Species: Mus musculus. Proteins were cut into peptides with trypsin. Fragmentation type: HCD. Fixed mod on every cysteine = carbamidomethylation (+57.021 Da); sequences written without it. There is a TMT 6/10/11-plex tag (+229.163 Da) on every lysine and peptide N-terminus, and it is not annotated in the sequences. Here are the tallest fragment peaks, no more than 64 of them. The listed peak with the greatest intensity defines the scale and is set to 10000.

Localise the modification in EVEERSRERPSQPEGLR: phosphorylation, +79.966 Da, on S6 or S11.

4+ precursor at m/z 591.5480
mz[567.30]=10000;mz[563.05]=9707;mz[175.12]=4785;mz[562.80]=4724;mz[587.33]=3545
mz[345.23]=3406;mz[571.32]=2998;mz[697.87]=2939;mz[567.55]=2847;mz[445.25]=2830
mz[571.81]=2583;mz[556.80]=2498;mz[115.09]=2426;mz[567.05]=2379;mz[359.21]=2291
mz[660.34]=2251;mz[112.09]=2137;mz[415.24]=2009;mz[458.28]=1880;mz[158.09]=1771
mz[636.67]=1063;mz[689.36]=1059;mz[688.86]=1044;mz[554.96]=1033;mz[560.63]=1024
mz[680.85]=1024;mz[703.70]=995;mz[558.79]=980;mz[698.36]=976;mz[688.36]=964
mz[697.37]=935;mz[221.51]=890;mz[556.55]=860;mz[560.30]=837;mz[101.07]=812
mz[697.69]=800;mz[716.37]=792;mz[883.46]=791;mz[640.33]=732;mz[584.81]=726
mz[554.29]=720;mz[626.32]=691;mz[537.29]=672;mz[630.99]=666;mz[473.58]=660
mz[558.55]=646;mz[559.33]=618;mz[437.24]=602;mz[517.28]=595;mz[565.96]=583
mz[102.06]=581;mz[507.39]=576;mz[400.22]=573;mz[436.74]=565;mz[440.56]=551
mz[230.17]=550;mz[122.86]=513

The ions y10++ at 584.81 and y8+ at 883.46 fit S6 and not S11. The modified residue is S6: EVEERS(+79.97)RERPSQPEGLR.

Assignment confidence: strong, 95%
Peak annotations:
y1+: 175.12
y3+: 345.23
y5+: 571.32
y8+: 883.46
y10++: 584.81
b1+: 359.21
b2+: 458.28
b3+: 587.33
b4+: 716.37
b5++: 436.74
y1-NH3+: 158.09
y5-NH3+: 554.29
y12-H3PO4++: 697.37
b4-H2O+: 698.36
a3+: 559.33
p-H3PO4++++: 567.05
imm. Q: 101.07
imm. E: 102.06
imm. R-NH3: 112.09
whole tag: 230.17
b5++ iso1: 437.24